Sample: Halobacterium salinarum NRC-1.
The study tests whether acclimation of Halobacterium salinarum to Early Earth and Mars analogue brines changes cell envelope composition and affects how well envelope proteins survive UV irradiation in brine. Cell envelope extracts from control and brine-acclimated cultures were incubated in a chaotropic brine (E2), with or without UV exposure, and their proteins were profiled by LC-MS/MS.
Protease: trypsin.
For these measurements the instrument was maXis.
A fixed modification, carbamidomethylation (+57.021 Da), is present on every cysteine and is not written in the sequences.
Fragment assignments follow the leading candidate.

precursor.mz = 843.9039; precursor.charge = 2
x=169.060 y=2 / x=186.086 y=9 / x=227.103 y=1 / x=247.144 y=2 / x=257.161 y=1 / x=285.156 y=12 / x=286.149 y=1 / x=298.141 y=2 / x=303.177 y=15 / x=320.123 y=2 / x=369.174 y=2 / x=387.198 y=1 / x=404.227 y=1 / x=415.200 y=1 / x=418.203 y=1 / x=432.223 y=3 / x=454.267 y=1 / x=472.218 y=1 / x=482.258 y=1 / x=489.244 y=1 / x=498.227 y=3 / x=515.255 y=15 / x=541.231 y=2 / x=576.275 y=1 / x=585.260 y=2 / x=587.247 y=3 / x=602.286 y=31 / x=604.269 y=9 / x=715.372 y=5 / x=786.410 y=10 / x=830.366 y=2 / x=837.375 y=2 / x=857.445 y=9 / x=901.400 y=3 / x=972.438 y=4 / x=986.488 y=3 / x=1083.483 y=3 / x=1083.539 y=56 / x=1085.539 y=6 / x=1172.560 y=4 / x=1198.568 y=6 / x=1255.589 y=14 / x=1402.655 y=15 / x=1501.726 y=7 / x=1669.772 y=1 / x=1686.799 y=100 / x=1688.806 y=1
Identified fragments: b2-NH3 = 169.060, b2 = 186.086, internal-PE = 227.103, internal-VF = 247.144, a3 = 257.161, b3 = 285.156, y2-NH3 = 286.149, internal-PEA = 298.141, y2 = 303.177, internal-FGD = 320.123, internal-PEAA = 369.174, a4 = 404.227, b4-NH3 = 415.200, y3 = 418.203, b4 = 432.223, b5-NH3 = 472.218, internal-PEAAI = 482.258, b5 = 489.244, y4-NH3 = 498.227, y4 = 515.255, a6 = 576.275, y5-NH3 = 585.260, b6-NH3 = 587.247, y5 = 602.286, b6 = 604.269, y6 = 715.372, y7 = 786.410, b8 = 830.366, y8 = 857.445, b9 = 901.400, b10 = 972.438, y9 = 986.488, y10 = 1083.539, b12 = 1172.560, y11 = 1198.568, y12 = 1255.589, y13 = 1402.655, y14 = 1501.726, p = 1686.799
Interpretation: ANVFGDPEAAISPDQR (0.99)
Chemical formula: C72H111N21O26
Calculated mass: 1685.8009 Da
Error: -4.5 ppm
Backbone bonds with an ion: 13 of 15
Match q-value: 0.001
Protein's organism: Halobacterium salinarum
Precursor neutral mass: 1685.793 Da
Order taken from the database: A1-N2, Q15-R16